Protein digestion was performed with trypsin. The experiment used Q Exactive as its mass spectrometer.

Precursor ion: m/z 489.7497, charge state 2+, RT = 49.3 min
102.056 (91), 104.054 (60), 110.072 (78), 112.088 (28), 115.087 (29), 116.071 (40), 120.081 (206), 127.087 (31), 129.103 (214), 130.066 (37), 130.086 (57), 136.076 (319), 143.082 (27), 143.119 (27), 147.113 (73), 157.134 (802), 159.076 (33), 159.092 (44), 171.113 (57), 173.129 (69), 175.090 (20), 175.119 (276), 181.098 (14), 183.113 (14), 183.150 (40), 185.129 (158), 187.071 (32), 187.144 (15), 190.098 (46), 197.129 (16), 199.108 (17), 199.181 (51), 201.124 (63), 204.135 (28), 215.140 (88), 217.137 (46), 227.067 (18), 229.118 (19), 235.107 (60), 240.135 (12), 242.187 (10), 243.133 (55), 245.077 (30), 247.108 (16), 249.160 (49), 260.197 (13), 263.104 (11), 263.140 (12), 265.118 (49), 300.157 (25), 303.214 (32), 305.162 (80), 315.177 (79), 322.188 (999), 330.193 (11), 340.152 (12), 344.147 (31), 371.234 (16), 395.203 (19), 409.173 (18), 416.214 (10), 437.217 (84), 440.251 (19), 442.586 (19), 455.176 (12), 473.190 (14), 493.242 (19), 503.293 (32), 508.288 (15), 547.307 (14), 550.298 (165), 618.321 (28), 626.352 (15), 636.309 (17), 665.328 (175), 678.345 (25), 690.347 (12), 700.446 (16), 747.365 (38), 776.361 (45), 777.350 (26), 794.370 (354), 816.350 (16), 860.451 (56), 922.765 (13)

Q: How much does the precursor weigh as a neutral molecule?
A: By the relation M = (m/z − 1.00728) × 2, M is 977.485 Da.

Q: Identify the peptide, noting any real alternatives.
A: {"ALEDLDFR": 0.99}

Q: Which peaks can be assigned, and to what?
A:
- immonium E, 102.06
- immonium R-NH3, 112.09
- immonium F, 120.08
- a2, 157.13
- y1, 175.12
- b2, 185.13
- int. DL-CO, 201.12
- int. LE-CO, 215.14
- int. ED-H2O, 227.07
- int. DL, 229.12
- int. DF-CO, 235.11
- int. LE, 243.13
- int. ED, 245.08
- int. DF, 263.10
- y2-NH3, 305.16
- y2, 322.19
- int. DLD, 344.15
- y3, 437.22
- int. EDLD, 473.19
- y4, 550.30
- y5, 665.33
- y6-H2O, 776.36
- y6-NH3, 777.35
- y6, 794.37
Another precursor seems to contribute: EYLAMLEDAEKR/3 at m/z 489.91, with y2 303.21, y4 503.29, y5 618.32, y6 747.37, y7 860.45